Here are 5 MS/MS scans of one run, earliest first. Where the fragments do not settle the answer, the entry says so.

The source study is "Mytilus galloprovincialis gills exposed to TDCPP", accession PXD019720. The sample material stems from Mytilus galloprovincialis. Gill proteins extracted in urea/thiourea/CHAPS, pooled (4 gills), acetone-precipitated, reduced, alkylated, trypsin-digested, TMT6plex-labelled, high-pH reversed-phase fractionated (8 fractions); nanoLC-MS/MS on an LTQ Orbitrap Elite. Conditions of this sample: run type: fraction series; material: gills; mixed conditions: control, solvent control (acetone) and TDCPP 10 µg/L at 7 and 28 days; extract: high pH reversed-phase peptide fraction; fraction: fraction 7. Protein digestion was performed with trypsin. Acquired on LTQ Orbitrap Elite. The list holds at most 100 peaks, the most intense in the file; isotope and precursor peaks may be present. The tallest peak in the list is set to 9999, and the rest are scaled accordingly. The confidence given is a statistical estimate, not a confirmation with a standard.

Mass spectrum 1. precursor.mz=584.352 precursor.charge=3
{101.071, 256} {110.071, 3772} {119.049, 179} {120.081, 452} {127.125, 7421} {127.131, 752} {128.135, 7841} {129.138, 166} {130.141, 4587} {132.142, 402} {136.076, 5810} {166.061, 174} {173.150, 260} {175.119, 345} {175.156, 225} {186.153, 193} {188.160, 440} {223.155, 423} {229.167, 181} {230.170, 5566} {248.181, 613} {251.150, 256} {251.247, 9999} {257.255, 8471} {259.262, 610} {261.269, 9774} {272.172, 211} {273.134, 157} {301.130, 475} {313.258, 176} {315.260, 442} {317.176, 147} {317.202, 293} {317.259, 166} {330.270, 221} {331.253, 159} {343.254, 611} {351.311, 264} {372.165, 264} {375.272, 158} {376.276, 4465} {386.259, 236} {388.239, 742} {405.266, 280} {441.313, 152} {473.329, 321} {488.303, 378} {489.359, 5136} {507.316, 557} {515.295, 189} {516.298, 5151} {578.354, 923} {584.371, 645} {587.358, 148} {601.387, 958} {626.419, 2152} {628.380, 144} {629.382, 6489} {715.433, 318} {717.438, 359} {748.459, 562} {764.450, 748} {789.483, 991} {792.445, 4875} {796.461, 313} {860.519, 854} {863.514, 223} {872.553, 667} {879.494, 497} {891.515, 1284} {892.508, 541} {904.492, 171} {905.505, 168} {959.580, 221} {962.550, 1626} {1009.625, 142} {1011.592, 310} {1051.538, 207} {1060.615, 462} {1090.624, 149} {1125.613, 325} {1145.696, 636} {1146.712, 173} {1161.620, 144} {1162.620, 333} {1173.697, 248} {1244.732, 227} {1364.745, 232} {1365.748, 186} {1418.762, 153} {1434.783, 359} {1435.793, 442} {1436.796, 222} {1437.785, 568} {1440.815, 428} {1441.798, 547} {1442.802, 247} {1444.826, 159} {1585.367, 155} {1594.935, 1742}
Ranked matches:
1) [+229.1629]-SAQLYVAYHLK[+229.1629], fairly confident
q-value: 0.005; Order taken from the database: none
Annotation:
reporter ion 128.135
reporter ion 127.125
b4+ 629.382
immonium Y 136.076
cleaved tag 230.170
b3+ 516.298
y2+ 489.359
b5+ 792.445
reporter ion 130.141
y1+ 376.276
immonium H 110.071
y3+ 626.419
b7+ 962.550
b6+ 891.515
y4+ 789.483
a4+ 601.387
y5+ 860.519
reporter ion 127.131
a5+ 764.450
b2+ 388.239
int. YH 301.130
int. HL-CO 223.155
a3+ 488.303
b8+ 1125.613
b1+ 317.202
int. AYH 372.165
int. HL 251.150
immonium Q 101.071
a6+ 863.514
y6+ 959.580
reporter ion 129.138
int. YH-CO 273.134

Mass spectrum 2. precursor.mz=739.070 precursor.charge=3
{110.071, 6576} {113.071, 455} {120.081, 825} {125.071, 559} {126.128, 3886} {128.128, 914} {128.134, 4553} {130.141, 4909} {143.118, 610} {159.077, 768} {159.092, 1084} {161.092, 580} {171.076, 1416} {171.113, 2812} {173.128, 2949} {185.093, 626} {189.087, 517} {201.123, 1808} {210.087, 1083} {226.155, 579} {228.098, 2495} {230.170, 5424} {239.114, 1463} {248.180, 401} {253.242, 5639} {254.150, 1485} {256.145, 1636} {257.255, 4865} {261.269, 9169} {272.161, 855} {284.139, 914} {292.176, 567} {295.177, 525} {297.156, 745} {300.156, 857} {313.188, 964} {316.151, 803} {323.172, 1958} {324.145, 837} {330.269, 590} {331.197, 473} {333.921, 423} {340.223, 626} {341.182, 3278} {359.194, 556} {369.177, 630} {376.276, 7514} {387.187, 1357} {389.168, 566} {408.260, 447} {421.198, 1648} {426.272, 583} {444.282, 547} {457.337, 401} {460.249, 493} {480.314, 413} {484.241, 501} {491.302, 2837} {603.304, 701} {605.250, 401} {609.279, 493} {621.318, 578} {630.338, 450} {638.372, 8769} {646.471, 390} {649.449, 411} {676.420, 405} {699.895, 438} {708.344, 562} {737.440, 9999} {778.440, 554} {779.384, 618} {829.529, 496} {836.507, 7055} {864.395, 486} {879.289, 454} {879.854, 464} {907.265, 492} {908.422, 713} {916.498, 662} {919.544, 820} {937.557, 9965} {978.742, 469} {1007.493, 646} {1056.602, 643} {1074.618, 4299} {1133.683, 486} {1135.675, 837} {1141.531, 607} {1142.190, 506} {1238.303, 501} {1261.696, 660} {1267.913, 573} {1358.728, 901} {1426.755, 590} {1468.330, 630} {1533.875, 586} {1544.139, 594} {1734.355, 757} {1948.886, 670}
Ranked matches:
1) LGTSIADISPWHTVVFDK[+229.1629], confident
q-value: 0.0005; Order taken from the database: L1-G2, I5-W11
Annotation:
y4+ 737.440
y6+ 937.557
y3+ 638.372
y1+ 376.276
y5+ 836.507
immonium H 110.071
cleaved tag 230.170
reporter ion 130.141
reporter ion 128.134
y7+ 1074.618
reporter ion 126.128
b4-H2O+ 341.182
int. SI-CO 173.128
y2+ 491.302
b2+ 171.113
int. SI 201.123
int. PWH 421.198
int. PW-CO 256.145
b3-H2O+ 254.150
int. HT 239.114
int. TS-H2O 171.076
int. SIAD 387.187
immonium W 159.092
reporter ion 128.128
int. PW 284.139
int. IAD 300.156
b3+ 272.161
int. WH 324.145
immonium F 120.081
y6-H2O+ 919.544
int. DIS 316.151
int. GT 159.077
y7-H2O+ 1056.602
int. SP 185.093
a2+ 143.118
int. TS-CO 161.092
int. PWHTV 621.318
b4+ 359.194
int. TS 189.087
a4+ 331.197

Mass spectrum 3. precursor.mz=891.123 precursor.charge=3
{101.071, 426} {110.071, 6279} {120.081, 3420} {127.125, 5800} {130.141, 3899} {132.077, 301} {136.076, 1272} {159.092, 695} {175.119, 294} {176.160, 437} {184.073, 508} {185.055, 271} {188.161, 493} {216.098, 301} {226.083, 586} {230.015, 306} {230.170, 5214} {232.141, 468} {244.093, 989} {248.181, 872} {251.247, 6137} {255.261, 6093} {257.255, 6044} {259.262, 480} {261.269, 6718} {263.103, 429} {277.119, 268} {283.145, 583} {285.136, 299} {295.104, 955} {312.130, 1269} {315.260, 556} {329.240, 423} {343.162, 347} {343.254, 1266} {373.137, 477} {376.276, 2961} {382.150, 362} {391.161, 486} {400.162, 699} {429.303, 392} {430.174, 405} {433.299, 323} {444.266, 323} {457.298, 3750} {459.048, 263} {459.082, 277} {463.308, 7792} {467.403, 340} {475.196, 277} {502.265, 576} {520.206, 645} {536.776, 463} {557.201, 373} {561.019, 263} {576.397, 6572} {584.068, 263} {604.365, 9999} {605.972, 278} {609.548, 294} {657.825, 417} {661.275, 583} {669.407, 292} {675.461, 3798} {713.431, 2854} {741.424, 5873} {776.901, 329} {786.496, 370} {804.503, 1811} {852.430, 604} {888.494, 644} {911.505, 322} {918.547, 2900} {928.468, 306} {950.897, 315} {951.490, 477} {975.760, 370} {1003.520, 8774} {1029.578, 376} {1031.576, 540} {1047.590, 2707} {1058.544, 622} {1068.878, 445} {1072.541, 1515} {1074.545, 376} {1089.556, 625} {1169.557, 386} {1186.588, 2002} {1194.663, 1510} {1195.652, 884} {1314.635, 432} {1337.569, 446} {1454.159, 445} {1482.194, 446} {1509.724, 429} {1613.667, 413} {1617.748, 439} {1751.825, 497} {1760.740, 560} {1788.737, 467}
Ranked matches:
1) [+229.1629]-INFHFDS[-18.0106]NQYFENEVISK[+229.1629], fairly confident
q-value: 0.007; Order taken from the database: none
Annotation:
b3+ 604.365
b6+ 1003.520
y2+ 463.308
y3+ 576.397
immonium H 110.071
b4+ 741.424
reporter ion 127.125
cleaved tag 230.170
reporter ion 130.141
y4+ 675.461
b2+ 457.298
immonium F 120.081
y1+ 376.276
y6+ 918.547
a4+ 713.431
y7+ 1047.590
b8+ 1186.588
y5+ 804.503
b7+ 1072.541
y8+ 1194.663
immonium Y 136.076
int. S[-18.0106]NQ 312.130
b1+ 343.254
int. EN 244.093
int. HFD 400.162
int. FENE 520.206
b5+ 888.494
int. EN-H2O 226.083
b6++ 502.265
a1+ 315.260
int. S[-18.0106]N 184.073
int. FEN 391.161
int. ENE 373.137
b7++ 536.776
b9+ 1314.635
int. FD 263.103
immonium Q 101.071
b9++ 657.825
a2+ 429.303
b8-NH3+ 1169.557
y7-H2O+ 1029.578
y5-H2O+ 786.496
int. NEV 343.162
int. EN-CO 216.098
int. FH 285.136
int. S[-18.0106]NQY 475.196
int. DS[-18.0106] 185.055
int. FE 277.119

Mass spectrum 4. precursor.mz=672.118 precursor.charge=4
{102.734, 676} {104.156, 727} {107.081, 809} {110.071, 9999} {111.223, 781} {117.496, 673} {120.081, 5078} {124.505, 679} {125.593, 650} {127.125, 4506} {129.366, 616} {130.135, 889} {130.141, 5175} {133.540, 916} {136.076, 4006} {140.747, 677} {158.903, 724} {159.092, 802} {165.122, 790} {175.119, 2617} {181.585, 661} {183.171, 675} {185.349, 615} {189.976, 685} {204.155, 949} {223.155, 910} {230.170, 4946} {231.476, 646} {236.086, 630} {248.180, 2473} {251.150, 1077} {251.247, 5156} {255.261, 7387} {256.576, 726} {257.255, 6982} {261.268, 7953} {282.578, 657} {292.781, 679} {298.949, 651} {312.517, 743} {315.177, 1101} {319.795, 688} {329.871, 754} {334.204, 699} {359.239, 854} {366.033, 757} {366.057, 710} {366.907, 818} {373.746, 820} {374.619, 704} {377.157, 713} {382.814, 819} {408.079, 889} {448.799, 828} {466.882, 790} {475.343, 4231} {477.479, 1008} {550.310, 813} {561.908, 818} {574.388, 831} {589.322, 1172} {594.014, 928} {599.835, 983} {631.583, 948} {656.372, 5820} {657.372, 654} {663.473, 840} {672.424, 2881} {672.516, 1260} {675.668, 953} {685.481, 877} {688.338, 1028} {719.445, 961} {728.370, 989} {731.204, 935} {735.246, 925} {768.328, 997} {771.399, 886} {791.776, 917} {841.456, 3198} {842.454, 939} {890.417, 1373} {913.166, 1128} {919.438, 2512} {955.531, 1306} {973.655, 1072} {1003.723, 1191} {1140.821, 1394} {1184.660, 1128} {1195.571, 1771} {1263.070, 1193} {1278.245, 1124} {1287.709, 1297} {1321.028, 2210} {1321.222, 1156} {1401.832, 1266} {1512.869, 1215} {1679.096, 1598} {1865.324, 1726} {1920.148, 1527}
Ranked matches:
1) LHSLNYLLFAIGVGPYRDPAELAR, tentative
Annotation:
immonium H 110.071
y6+ 656.372
reporter ion 130.141
immonium F 120.081
reporter ion 127.125
immonium Y 136.076
b7+ 841.456
y1+ 175.119
b2+ 251.150
b6+ 728.370
b7+ isotope 842.454
a2+ 223.155
reporter ion 130.135
y7+ 771.399
y3+ 359.239
y6+ isotope 657.372

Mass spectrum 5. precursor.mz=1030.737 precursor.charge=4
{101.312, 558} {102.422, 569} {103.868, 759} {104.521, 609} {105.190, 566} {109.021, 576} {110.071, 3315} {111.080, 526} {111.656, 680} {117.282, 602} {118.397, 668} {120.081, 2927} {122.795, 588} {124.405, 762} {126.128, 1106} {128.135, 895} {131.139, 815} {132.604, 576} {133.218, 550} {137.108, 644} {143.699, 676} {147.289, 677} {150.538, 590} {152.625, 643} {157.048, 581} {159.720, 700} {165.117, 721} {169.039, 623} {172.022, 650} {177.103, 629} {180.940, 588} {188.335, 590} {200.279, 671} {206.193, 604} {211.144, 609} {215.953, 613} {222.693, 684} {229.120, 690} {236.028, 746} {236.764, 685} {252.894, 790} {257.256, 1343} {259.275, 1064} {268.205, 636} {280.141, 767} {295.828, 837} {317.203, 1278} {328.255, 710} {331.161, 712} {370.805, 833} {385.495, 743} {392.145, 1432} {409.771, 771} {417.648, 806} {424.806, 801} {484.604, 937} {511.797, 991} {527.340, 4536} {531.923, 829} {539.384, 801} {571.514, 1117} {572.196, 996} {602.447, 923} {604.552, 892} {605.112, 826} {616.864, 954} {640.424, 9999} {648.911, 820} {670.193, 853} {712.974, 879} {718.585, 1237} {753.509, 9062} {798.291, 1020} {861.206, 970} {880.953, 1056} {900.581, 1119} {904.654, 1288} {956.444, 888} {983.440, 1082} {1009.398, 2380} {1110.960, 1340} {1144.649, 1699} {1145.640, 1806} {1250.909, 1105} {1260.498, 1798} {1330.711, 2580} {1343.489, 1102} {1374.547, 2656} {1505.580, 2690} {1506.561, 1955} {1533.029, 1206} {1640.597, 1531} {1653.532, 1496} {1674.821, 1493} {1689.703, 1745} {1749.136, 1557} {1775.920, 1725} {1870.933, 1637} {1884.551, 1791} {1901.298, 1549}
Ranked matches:
1) [+229.1629]-SPLIIFEDADLDTAAYWAHAAIMNNHGQNC[+57.0215]C[+57.0215]AGSR selected as M+1, fairly confident
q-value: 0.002; Order taken from the database: P2-L3, E7-D8, A9-D10, L11-A20, A21-I22, N25-H26, G27-R35
Annotation:
b4+ 640.424
b5+ 753.509
b3+ 527.340
immonium H 110.071
immonium F 120.081
y13+ 1505.580
y12+ 1374.547
b10+ 1330.711
y9+ 1009.398
y11+ 1260.498
y15+ 1689.703
b8+ 1144.649
int. FED 392.145
b1+ 317.203
b6+ 900.581
reporter ion 126.128
reporter ion 128.135
reporter ion 131.139
int. AHA 280.141